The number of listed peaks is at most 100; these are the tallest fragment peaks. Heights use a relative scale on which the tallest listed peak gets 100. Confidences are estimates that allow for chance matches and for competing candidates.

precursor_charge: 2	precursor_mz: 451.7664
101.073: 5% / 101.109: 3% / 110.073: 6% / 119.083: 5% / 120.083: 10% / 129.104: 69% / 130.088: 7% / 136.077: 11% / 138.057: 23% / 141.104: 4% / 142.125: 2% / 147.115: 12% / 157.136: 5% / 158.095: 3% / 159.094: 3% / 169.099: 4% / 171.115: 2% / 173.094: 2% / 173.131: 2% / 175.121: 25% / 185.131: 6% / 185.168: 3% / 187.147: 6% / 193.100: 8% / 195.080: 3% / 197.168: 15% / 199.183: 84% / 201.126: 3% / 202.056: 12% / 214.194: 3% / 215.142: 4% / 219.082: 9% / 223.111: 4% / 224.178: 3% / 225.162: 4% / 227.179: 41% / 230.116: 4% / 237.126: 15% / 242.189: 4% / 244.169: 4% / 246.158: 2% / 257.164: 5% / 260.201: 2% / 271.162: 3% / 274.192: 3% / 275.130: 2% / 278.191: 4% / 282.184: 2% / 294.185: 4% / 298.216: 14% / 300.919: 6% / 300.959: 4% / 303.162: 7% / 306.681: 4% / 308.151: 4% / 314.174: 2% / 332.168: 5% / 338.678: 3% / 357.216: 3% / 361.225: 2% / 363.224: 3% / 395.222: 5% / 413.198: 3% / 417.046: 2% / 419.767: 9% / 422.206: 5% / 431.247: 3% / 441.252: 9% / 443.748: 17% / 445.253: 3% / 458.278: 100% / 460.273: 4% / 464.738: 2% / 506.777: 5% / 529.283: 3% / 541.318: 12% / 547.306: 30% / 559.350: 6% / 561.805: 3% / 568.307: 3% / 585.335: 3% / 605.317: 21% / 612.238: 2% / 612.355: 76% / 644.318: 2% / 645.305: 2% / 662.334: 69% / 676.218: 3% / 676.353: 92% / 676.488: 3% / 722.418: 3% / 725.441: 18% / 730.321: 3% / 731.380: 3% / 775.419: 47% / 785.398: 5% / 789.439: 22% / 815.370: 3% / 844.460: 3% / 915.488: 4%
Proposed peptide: ILAM[+15.9949]PSVR
Assignment confidence: almost certain, 99%
Elemental formula: C39H71N11O11S
Share of listed intensity explained: 50%
Order not shown by the fragments: none
Fragment assignments:
458.278,y4
676.353,y6
199.183,a2
612.355,y6-CH4SO
227.179,b2
175.121,y1
789.439,y7
605.317,y5
725.441,y7-CH4SO
298.216,b3
541.318,y5-CH4SO
419.767,prec-CH4SO²⁺
441.252,y4-NH3
303.162,y5²⁺
332.168,int LAM[+15.9949]
257.164,y2-NH3
395.222,y7²⁺
306.681,y6-CH4SO²⁺
338.678,y6²⁺
363.224,y7-CH4SO²⁺
445.253,b4
158.095,y1-NH3
274.192,y2
271.162,y5-CH4SO²⁺
361.225,y3

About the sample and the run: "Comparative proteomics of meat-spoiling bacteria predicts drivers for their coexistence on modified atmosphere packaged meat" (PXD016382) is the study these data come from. Conditions of this sample: material: bacterial cells; medium: meat simulation medium; time: exponential growth phase. The protein sample was treated with trypsin for digestion. Fragmentation: HCD; instrument: Q Exactive HF-X.